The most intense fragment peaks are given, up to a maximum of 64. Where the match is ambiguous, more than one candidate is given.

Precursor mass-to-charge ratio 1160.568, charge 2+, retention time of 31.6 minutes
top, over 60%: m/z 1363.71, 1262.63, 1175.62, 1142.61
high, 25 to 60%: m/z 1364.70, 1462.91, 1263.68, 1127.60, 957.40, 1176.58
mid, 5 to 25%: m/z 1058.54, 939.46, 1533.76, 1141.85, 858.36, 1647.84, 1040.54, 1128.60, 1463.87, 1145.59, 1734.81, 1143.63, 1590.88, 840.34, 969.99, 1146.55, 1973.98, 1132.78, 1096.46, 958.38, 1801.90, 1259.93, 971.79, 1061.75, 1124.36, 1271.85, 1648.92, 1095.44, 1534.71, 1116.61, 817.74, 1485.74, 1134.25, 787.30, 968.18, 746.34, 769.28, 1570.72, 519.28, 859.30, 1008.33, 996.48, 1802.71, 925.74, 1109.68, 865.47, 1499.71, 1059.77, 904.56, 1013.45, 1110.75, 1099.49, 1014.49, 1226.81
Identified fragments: 519.28 (y5); 746.34 (y7); 904.56 (y9); 1175.62 (y12); 1262.63 (y13); 1363.71 (y14); 1462.91 (y15); 1533.76 (y16); 1590.88 (y17); 1647.84 (y18); 1734.81 (y19); 968.18 (y21 2+); 787.30 (b10); 858.36 (b11); 957.40 (b12); 1058.54 (b13); 1145.59 (b14); 1801.90 (b21); 1973.98 (b23); 769.28 (b10-H2O); 840.34 (b11-H2O); 939.46 (b12-H2O); 1040.54 (b13-H2O); 1127.60 (b14-H2O); 1485.74 (b18-H2O); 859.30 (b11 isotope); 958.38 (b12 isotope); 1128.60 (b14-H2O isotope); 1146.55 (b14 isotope); 1176.58 (y12 isotope); 1263.68 (y13 isotope); 1364.70 (y14 isotope); 1463.87 (y15 isotope); 1534.71 (y16 isotope); 1648.92 (y18 isotope); 1802.71 (b21 isotope)
First choice: ATAAAEASGGAVTSPSSSANLTAAEK
Certainty: almost certain, 99%
Alternatives: none
Elemental formula: C94H158N28O40
Calculated monoisotopic mass: 2319.1190 Da
Bonds covered: 13 of 25
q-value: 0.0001
Organism: Chlamydomonas reinhardtii
Neutral mass: 2319.121 Da

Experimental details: Species: Chlamydomonas reinhardtii. Sample details: run type: fraction series; material: whole cells; fraction: 50. The protease used was trypsin. The peptide ions were fragmented by CID. Fragment tolerance: 0.5 m/z.